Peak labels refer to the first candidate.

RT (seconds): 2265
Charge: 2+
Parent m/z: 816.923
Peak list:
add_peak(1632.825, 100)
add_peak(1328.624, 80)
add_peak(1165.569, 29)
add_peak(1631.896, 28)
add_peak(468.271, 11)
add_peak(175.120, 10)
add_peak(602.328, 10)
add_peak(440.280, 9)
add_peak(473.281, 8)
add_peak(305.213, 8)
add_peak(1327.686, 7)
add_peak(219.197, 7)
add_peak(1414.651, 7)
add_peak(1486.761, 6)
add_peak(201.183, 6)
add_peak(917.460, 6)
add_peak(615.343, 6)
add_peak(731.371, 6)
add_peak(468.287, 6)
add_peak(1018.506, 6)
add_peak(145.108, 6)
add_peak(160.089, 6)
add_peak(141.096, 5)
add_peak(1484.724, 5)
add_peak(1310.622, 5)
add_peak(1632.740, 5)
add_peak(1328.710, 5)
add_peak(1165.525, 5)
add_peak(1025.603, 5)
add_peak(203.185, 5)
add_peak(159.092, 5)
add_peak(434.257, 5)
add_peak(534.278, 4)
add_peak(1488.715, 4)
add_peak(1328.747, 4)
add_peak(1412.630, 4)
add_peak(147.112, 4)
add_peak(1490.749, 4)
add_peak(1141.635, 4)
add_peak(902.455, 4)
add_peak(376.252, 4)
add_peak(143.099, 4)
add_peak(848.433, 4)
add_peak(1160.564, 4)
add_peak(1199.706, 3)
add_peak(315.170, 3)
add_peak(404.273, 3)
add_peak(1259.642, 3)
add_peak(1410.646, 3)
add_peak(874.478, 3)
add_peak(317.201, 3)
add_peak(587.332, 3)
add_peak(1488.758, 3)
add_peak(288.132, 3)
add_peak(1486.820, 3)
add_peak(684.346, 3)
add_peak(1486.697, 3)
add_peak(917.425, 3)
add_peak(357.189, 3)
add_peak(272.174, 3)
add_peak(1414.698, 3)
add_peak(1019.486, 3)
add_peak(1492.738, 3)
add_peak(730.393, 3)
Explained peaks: {"y1 +R": 175.120, "y4 +VAQ": 473.281, "y5 +E": 602.328, "y6 +E": 731.371, "y7 +W": 917.460, "y8 +T": 1018.506, "y9 +F": 1165.569, "b1 +[iTRAQ8plex]-Y": 468.271, "b2 +F": 615.343, "b4 +TW": 902.455, "b6 +EE": 1160.564, "b7 +V": 1259.642, "y3-NH3": 357.189, "a1": 440.280, "a4": 874.478, "immonium W": 159.092, "tag ion": 305.213}
Suggested sequence: [iTRAQ8plex]-YFTWEEVAQR [90%]
Modified residues: an iTRAQ 8-plex tag on the N-terminus
Theoretical neutral mass: 1631.8251 Da
Backbone bonds with an ion: 8 of 9
Source protein: Acyl-CoA (8-3)-desaturase (Fads1, Q920L1)
Observed mass: 1631.831 Da

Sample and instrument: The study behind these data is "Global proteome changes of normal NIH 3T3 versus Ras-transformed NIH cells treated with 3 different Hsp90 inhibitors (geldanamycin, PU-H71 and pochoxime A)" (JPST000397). The sample under study is from Mus musculus. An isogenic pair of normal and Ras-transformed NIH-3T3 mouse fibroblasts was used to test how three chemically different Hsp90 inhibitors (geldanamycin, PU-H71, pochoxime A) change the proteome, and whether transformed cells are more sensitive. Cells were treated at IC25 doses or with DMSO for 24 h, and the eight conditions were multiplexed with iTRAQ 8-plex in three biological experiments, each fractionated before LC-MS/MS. The sample: material: cultured fibroblast cells; time: 24 h treatment; medium: DMEM with 10% fetal bovine serum; mixed in run: normal NIH-3T3 and Ras-transformed NIH-3T3 cells treated with vehicle (DMSO), geldanamycin, PU-H71 or pochoxime A. Cleaved with trypsin. Instrument of acquisition: TripleTOF 5600.